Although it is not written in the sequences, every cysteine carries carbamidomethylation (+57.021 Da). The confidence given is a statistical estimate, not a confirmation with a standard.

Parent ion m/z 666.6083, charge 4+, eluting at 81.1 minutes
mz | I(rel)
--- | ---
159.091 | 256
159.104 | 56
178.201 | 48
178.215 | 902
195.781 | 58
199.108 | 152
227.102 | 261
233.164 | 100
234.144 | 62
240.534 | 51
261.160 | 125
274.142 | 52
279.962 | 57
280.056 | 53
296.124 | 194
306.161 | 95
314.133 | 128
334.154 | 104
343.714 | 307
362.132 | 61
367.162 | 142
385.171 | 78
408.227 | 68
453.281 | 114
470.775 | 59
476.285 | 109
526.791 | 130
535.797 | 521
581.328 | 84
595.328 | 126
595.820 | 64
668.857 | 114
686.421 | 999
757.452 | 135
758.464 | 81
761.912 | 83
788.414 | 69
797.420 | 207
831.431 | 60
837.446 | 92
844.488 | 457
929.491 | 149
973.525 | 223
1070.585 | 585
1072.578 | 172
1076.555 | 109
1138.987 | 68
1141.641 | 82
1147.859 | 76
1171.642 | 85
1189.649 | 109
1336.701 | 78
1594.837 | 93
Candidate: ESKKEDLVFIFWAPESAPLK[+114.0429]SK
Estimated confidence: 99%
Modifications: a diglycine remnant of ubiquitin on K20; Error: +1.3 ppm; Explained intensity: 74%; Backbone bonds with an ion: 12 of 21; Stretches of unproven order: E1-V8, P18-L19, S21-K22
Labelled peaks: 234.144 y(2) | 476.285 y(3) | 686.421 y(5) | 343.714 y(5)^2 | 757.452 y(6) | 844.488 y(7) | 973.525 y(8) | 1070.585 y(9) | 535.797 y(9)^2 | 1141.641 y(10) | 929.491 b(8) | 1076.555 b(9) | 1189.649 b(10) | 595.328 b(10)^2 | 1336.701 b(11) | 668.857 b(11)^2 | 761.912 b(12)^2 | 797.420 b(13)^2 | 526.791 y(9)-H2O^2 | 1171.642 b(10)-H2O | 788.414 b(13)-H2O^2 | 837.446 b(14)-NH3^2 | 199.108 int(PE-CO) | 227.102 int(PE) | 233.164 int(FI-CO) | 261.160 int(FI) | 296.124 int(PES-H2O) | 306.161 int(FW-CO) | 314.133 int(PES) | 334.154 int(FW) | 385.171 int(APES) | 408.227 int(FIF) | 453.281 int(PLK[+114.0429]) | 159.091 W immonium

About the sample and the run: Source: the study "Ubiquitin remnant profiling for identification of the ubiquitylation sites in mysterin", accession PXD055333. Species of origin: Homo sapiens. The sample: strain: HEK293T; material: cells; genotype: mysterin RING finger and ATPase mutant (H4014N/K2426A/K2775A) overexpression; extract: K-ε-GG ubiquitin remnant peptide enrichment. The proteins were cleaved with trypsin. Acquisition details: instrument Orbitrap Fusion Lumos, fragmentation HCD.